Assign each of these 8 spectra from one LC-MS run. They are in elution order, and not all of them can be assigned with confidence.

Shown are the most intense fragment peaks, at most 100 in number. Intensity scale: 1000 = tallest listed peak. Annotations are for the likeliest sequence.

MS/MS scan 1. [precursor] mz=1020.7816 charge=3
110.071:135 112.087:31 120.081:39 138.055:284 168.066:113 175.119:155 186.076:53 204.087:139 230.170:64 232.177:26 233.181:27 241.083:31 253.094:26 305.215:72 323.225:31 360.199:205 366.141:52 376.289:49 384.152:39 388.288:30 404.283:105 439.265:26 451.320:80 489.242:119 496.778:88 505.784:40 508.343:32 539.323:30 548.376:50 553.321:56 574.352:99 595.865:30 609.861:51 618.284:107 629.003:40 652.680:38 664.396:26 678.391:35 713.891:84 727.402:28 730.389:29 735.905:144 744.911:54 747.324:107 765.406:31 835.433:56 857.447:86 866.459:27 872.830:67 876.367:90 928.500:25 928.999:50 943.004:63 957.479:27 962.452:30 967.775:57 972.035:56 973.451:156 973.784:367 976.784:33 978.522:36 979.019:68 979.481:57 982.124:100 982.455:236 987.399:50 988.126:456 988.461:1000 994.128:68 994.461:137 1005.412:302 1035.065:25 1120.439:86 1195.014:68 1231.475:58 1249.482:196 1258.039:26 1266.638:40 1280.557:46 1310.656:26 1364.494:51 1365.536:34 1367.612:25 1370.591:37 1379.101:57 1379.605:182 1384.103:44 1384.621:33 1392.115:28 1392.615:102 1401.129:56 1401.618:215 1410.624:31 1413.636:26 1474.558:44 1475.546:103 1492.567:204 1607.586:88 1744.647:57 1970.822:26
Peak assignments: 110.07 imm. H | 112.09 imm. R-NH3 | 120.08 imm. F | 175.12 y1 | 253.09 internal HD | 305.22 tag ion | 360.20 y3 | 376.29 a1 | 404.28 b1 | 439.27 b5-H3PO4++ | 489.24 y4 | 496.78 b6-H3PO4++ | 553.32 b7-H3PO4++ | 574.35 b3-H3PO4 | 609.86 b8-H3PO4++ | 618.28 y5 | 678.39 b9-H3PO4++ | 735.91 b10-H3PO4++ | 747.32 y6 | 857.45 b12-H3PO4++ | 872.83 y14++ | 876.37 y7 | 957.48 b5-H2O | 962.45 b13-NH3++ | 979.48 b14-H3PO4++ | 987.40 y8-H2O | 988.13 parent-H3PO4+++ | 988.46 parent-H3PO4+++ 13C | 1005.41 y8 | 1120.44 y9 | 1195.01 y19++ | 1231.48 y10-H2O | 1249.48 y10 | 1370.59 b20-H2O++ | 1474.56 y12-H2O | 1475.55 y12-NH3 | 1492.57 y12 | 1607.59 y13 | 1744.65 y14 | 1970.82 y16
Shortlist:
1) [+304.2071]-VTS[+79.9663]FRDLIHDQDEDEEEEEGQR, likely, 80%
2) [+304.2071]-VT[+79.9663]SFRDLIHDQDEDEEEEEGQR, long shot, 15%
Same sequence; the site is what is uncertain.

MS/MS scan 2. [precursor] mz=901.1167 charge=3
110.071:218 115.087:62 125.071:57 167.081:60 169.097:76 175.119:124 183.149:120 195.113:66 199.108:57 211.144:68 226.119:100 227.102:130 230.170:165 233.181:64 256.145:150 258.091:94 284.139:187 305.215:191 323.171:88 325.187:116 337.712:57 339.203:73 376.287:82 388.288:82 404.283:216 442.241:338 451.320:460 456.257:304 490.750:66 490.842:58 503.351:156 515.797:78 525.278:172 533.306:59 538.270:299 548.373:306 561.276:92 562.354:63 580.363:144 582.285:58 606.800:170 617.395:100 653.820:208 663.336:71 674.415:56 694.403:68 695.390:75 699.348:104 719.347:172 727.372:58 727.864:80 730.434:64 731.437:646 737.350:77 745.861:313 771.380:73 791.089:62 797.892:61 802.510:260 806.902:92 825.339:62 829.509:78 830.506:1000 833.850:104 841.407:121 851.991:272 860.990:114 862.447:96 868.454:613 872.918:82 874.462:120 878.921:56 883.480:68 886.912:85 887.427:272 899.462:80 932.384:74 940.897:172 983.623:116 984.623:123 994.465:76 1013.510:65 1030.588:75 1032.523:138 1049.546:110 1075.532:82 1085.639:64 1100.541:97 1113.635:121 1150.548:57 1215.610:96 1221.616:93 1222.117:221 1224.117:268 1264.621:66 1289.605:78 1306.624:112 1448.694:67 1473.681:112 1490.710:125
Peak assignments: 175.12 y1 | 305.22 tag ion | 376.29 a1 | 404.28 b1 | 442.24 y8++ | 456.26 y4 | 503.35 b2 | 525.28 y10-H3PO4++ | 617.40 b3 | 653.82 y12-H3PO4++ | 674.42 b4 | 731.44 b5 | 745.86 y14-H3PO4++ | 802.51 a6 | 830.51 b6 | 868.45 parent-H3PO4+++ | 883.48 y8 | 887.43 y16-H3PO4++ | 1049.55 y10-H3PO4 | 1085.64 a8 | 1100.54 y21-H3PO4++ | 1113.64 b8 | 1306.62 y12-H3PO4 | 1490.71 y14-H3PO4
Shortlist:
1) [+304.2071]-VVNGGVPWPSPC[+57.0215]PS[+79.9663]PSSRPPSR, near certain, 98%
Elemental formula: C109[13C]7H183N32[15N]2O36PS
Precursor error: +4.2 ppm
Bonds covered: 10 of 21

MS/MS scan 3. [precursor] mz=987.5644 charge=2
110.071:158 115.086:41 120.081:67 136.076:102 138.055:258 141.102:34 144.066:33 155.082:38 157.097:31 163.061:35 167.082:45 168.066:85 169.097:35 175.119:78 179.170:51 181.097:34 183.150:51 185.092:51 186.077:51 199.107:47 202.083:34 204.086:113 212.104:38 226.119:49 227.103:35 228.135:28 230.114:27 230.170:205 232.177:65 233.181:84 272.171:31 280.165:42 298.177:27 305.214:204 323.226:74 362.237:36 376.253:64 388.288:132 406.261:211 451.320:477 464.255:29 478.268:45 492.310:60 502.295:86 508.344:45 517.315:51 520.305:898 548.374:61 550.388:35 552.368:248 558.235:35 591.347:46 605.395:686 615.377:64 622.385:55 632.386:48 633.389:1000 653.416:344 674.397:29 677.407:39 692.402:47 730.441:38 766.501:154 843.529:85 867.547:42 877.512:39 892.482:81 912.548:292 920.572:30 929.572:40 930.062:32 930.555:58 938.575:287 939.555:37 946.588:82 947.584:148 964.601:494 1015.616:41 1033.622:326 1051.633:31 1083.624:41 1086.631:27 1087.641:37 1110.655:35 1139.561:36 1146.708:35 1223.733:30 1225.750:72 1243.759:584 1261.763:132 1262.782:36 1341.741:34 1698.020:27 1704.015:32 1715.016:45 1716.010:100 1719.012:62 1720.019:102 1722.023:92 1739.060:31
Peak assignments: 181.10 internal PT-H2O | 199.11 internal PT | 228.14 internal NI | 305.21 tag ion | 406.26 b1 | 451.32 y1 | 492.31 a2 | 502.30 b2-H2O | 517.32 y7-H3PO4++ | 520.31 b2 | 552.37 y2 | 605.40 a3 | 615.38 b3-H2O | 622.39 y9-H3PO4++ | 633.39 b3 | 653.42 y3 | 730.44 b4 | 766.50 y4 | 843.53 b5 | 867.55 y5 | 912.55 b6-H3PO4 | 938.58 parent-H3PO4++ | 946.59 y6-H2O | 964.60 y6 | 1033.62 y7-H3PO4 | 1110.66 b8-H3PO4 | 1146.71 y8-H3PO4 | 1223.73 b9-H3PO4 | 1243.76 y9-H3PO4 | 1341.74 y9
Shortlist:
1) [+304.2071]-TNIPLS[+79.9663]PTLTTK[+304.2071], near certain, 99%
Elemental formula: C73[13C]14H151N16[15N]4O28P
Precursor error: +2.4 ppm
Bonds covered: 11 of 11
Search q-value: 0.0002

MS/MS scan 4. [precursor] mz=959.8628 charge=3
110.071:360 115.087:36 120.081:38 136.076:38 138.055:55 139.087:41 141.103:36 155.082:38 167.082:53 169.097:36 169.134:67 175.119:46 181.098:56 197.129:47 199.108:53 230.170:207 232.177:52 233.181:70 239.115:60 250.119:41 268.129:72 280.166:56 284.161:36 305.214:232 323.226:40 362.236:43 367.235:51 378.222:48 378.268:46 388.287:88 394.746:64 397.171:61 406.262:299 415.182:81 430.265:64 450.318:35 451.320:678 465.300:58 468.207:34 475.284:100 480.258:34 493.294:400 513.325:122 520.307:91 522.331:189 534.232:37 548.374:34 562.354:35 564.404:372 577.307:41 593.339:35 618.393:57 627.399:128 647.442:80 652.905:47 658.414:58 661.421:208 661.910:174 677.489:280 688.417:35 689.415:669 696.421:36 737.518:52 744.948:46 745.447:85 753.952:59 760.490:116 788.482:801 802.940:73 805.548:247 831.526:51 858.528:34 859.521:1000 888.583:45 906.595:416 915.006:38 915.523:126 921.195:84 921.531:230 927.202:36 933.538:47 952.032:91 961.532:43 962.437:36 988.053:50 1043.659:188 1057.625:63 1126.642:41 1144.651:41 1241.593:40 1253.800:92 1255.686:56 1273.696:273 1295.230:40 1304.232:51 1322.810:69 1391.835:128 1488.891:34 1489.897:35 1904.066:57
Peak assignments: 110.07 imm. H | 141.10 internal AP-CO | 169.10 internal AP | 169.13 internal PV-CO | 181.10 internal PT-H2O | 197.13 internal PV | 199.11 internal PT | 239.12 internal HT | 284.16 internal SPV | 305.21 tag ion | 367.24 internal PVVA | 378.27 a1 | 406.26 b1 | 415.18 internal PTSE | 451.32 y1 | 465.30 a2 | 475.28 b2-H2O | 480.26 internal LHTQ | 493.29 b2 | 513.33 y6-H2O++ | 522.33 y6++ | 562.35 a3 | 564.40 y2 | 577.31 internal PLHTQ | 618.39 y8-H2O++ | 627.40 y8++ | 661.42 a4 | 661.91 y9-H3PO4++ | 677.49 y3 | 689.42 b4 | 753.95 y11-H3PO4++ | 760.49 a5 | 788.48 b5 | 802.94 y11++ | 805.55 y4 | 831.53 a6 | 859.52 b6 | 888.58 y5-H2O | 906.60 y5 | 927.20 parent-H3PO4+++ | 1043.66 y6 | 1057.63 b8 | 1126.64 b9-H2O | 1144.65 b9 | 1253.80 y8 | 1255.69 b10-H2O | 1273.70 b10 | 1322.81 y9-H3PO4
Shortlist:
1) [+304.2071]-TSPVVAPTSEPSS[+79.9663]PLHTQLLK[+304.2071], near certain, 98%
Elemental formula: C113[13C]14H212N27[15N]4O41P
Precursor error: +4.2 ppm
Bonds covered: 15 of 20

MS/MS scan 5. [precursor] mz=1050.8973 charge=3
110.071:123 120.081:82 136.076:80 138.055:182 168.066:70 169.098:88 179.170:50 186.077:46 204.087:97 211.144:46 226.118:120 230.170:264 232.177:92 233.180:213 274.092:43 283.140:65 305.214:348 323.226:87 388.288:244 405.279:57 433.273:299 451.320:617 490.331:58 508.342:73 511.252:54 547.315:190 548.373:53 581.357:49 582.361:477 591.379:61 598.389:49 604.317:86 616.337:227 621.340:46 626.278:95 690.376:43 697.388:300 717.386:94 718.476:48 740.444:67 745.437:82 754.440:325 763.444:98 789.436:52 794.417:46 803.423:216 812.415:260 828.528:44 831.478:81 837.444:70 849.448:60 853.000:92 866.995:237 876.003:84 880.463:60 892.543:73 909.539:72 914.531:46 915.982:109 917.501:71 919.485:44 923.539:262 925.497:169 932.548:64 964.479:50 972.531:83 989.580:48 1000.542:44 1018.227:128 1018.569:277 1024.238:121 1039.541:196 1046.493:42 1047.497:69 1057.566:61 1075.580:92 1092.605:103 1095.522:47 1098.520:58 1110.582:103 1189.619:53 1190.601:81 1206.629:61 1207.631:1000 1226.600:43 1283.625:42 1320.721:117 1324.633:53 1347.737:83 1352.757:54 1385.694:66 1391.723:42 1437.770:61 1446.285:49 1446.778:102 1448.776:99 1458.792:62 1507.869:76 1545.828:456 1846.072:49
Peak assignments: 169.10 internal PA | 211.14 internal LP | 226.12 internal PGA | 283.14 internal PAN | 305.21 tag ion | 405.28 a1 | 433.27 b1 | 451.32 y1 | 490.33 internal GK[+304.2071] | 511.25 internal PANLD | 547.32 b2 | 582.36 y2 | 591.38 internal TGK[+304.2071] | 604.32 y8++ | 616.34 b3-H3PO4 | 626.28 internal PANLDD | 697.39 y3 | 717.39 b4-H3PO4 | 754.44 b9-H3PO4++ | 803.42 b9++ | 812.42 y4 | 831.48 b11-H3PO4++ | 867.00 b12-H3PO4++ | 880.46 b11++ | 915.98 b12++ | 917.50 b6-H3PO4 | 923.54 b13-H3PO4++ | 925.50 y5 | 972.53 b13++ | 1018.23 parent-H3PO4+++ | 1018.57 parent-H3PO4+++ 13C | 1039.54 y6 | 1075.58 b8-H3PO4 | 1098.52 b7-H2O | 1110.58 y7 | 1189.62 y8-H2O | 1190.60 y8-NH3 | 1207.63 y8 | 1320.72 y9 | 1448.78 y11 | 1507.87 b9-H3PO4 | 1545.83 y12 | 1846.07 b13-H3PO4
Shortlist:
1) [+304.2071]-QNS[+79.9663]TSLTGK[+304.2071]PGALPANLDDMK[+304.2071], likely, 70%
2) [+304.2071]-QNSTS[+79.9663]LTGK[+304.2071]PGALPANLDDMK[+304.2071], long shot, 15%
3) [+304.2071]-QNST[+79.9663]SLTGK[+304.2071]PGALPANLDDMK[+304.2071], long shot, 15%
Same sequence; the site is what is uncertain.

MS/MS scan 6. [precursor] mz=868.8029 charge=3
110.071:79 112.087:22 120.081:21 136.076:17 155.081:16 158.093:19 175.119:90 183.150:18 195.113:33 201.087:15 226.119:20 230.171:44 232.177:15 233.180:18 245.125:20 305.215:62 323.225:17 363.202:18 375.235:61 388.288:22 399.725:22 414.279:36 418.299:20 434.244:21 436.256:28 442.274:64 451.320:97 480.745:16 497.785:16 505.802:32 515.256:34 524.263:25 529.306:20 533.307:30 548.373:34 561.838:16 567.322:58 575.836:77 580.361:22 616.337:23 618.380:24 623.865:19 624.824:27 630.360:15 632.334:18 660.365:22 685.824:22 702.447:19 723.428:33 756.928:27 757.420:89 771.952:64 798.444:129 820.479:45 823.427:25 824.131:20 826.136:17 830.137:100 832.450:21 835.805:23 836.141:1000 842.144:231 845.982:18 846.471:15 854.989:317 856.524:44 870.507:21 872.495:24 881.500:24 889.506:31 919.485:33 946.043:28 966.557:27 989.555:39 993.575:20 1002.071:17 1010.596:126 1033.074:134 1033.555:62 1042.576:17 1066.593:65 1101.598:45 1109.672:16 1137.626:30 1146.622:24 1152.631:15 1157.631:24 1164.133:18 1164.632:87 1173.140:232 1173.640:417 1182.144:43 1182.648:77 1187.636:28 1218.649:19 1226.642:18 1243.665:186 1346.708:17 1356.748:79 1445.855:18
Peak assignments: 110.07 imm. H | 112.09 imm. R-NH3 | 158.09 y1-NH3 | 175.12 y1 | 201.09 internal AE | 245.13 y2-NH3 | 305.22 tag ion | 375.24 y3 | 399.73 b5-H3PO4++ | 414.28 a1 | 442.27 b1 | 497.79 b7-H3PO4++ | 529.31 b2 | 575.84 b8-H3PO4++ | 616.34 b3 | 624.82 b8++ | 632.33 y6 | 756.93 y14++ | 798.44 b5-H3PO4 | 832.45 y8 | 836.14 parent-H3PO4+++ | 845.98 y16-H2O++ | 846.47 y16-NH3++ | 854.99 y16++ | 881.50 b14-H3PO4++ | 889.51 y17-H3PO4++ | 919.49 y9 | 946.04 y18-H3PO4++ | 966.56 b16-H3PO4++ | 989.56 y19-H3PO4++ | 1002.07 b17-H3PO4++ | 1033.07 y20-H3PO4++ | 1066.59 b18-H3PO4++ | 1146.62 y11 | 1226.64 y12-NH3 | 1243.67 y12 | 1356.75 y13
Shortlist:
1) [+304.2071]-HSSIS[+79.9663]PVRLPLNSSLGAELSR, near certain, 99%
Elemental formula: C103[13C]7H188N31[15N]2O37P
Precursor error: +4.3 ppm
Bonds covered: 13 of 20
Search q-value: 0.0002

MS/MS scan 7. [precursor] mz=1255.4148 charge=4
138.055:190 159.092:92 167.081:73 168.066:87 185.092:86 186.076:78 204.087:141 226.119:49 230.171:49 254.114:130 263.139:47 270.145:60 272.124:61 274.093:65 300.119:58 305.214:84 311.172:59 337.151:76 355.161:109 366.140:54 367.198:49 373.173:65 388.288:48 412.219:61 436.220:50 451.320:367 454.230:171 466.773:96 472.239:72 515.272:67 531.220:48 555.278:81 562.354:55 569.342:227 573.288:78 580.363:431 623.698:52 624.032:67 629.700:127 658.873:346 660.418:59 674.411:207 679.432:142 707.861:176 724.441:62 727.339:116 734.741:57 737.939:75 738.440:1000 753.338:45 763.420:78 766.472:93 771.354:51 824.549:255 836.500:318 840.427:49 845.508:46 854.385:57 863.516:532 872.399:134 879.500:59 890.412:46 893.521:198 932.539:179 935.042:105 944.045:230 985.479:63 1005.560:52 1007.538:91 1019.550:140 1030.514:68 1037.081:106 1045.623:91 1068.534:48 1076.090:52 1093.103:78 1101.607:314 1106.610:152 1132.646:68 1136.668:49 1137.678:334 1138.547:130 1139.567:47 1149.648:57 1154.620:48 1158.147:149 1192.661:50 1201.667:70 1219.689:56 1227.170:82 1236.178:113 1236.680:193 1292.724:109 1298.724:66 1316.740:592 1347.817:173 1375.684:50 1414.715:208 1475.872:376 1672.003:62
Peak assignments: 159.09 imm. W | 167.08 internal PS-H2O | 185.09 internal PS | 226.12 internal QP | 254.11 internal PSS-H2O | 272.12 internal PSS | 305.21 tag ion | 311.17 internal PVN | 373.17 internal PSST | 412.22 internal PVNT | 451.32 y1 | 466.77 y6-H3PO4++ | 472.24 internal PSSTV | 531.22 internal NTWE | 562.35 y2-H2O | 569.34 b5++ | 573.29 internal PSSTVT | 580.36 y2 | 658.87 y10-H3PO4++ | 674.41 b7++ | 679.43 y3 | 707.86 y10++ | 727.34 internal PVNTWE | 738.44 b8++ | 824.55 b2 | 836.50 b10++ | 845.51 y5-H2O | 863.52 y5 | 893.52 b11++ | 932.54 y6-H3PO4 | 935.04 b12-H2O++ | 944.05 b12++ | 1030.51 y6 | 1037.08 b13++ | 1045.62 y7-H3PO4 | 1093.10 b14-NH3++ | 1101.61 b14++ | 1132.65 y8-H3PO4 | 1137.68 b5 | 1158.15 b15++ | 1192.66 b16-H2O++ | 1201.67 b16++ | 1219.69 y9-H3PO4 | 1236.18 b17-H2O++ | 1236.68 b17-H2O++ 13C | 1292.72 b18-H2O++ | 1316.74 y10-H3PO4 | 1347.82 b7 | 1414.72 y10 | 1475.87 b8 | 1672.00 b10
Shortlist:
1) [+304.2071]-SK[+304.2071]PSEPIQPVNTWEISSLPSSTVTSETLPSSLS[+79.9663]PSVEK[+304.2071], near certain, 98%
Elemental formula: C200[13C]21H361N46[15N]6O76P
Precursor error: +1.1 ppm
Bonds covered: 17 of 37
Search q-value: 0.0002

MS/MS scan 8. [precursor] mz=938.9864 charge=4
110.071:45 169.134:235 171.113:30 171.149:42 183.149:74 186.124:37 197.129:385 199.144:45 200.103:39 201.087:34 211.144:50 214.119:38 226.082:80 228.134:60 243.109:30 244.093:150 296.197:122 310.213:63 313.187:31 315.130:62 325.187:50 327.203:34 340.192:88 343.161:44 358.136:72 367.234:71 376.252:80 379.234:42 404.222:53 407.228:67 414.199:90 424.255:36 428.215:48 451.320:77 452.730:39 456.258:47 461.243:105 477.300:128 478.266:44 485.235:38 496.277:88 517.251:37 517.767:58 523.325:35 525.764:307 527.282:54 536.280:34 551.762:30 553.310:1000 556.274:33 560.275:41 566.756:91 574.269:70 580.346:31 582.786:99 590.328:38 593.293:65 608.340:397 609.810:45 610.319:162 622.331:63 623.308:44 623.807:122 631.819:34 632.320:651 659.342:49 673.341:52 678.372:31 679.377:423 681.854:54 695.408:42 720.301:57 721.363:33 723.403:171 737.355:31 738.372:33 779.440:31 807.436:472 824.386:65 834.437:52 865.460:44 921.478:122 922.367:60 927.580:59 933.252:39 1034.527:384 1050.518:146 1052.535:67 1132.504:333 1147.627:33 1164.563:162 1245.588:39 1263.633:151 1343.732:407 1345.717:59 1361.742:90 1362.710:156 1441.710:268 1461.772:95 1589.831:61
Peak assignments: 169.13 internal PV-CO | 171.11 internal VA | 171.15 internal VV-CO | 183.15 internal IP-CO | 186.12 internal NV-CO | 197.13 internal PV | 199.14 internal VV | 200.10 internal AQ | 201.09 internal AE | 211.14 internal IP | 214.12 internal NV | 226.08 internal NE-H2O | 228.13 internal VQ | 243.11 internal QN | 244.09 internal NE | 296.20 internal PVV | 310.21 internal IPV | 313.19 internal NVV | 315.13 internal AEN | 325.19 internal VQP | 327.20 internal VVQ | 343.16 internal ENV | 358.14 internal NEN | 367.23 internal PVVA | 376.25 b1 | 414.20 internal VAEN | 424.26 internal VVQP | 428.22 internal AENI | 456.26 y4 | 477.30 b2 | 496.28 internal PVVAE | 517.77 y10-H3PO4++ | 536.28 y5-NH3 | 553.31 y5 | 566.76 y10++ | 580.35 a3 | 590.33 b3-H2O | 608.34 b3 | 610.32 internal PVVAEN | 622.33 y6-H3PO4 | 679.38 b4 | 720.30 y6 | 721.36 y13++ | 737.36 y7-H3PO4 | 779.44 a5 | 807.44 b5 | 824.39 y8-H3PO4 | 921.48 b6 | 922.37 y8 | 1034.53 y10-H3PO4 | 1050.52 b7 | 1132.50 y10 | 1164.56 b8 | 1245.59 y11 | 1263.63 b9 | 1343.73 y13-H3PO4 | 1362.71 b10 | 1441.71 y13 | 1461.77 b11 | 1589.83 b12
Shortlist:
1) [+304.2071]-ATMAQNENVVVQPVVAENIPVIPLSDS[+79.9663]PPPSR, near certain, 99%
Elemental formula: C155[13C]7H268N41[15N]2O54PS
Precursor error: -0.4 ppm
Bonds covered: 19 of 31
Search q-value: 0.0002

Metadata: The biological source of the sample is Homo sapiens. Digestion: trypsin. How were the spectra acquired? On Orbitrap Exploris 480, using HCD.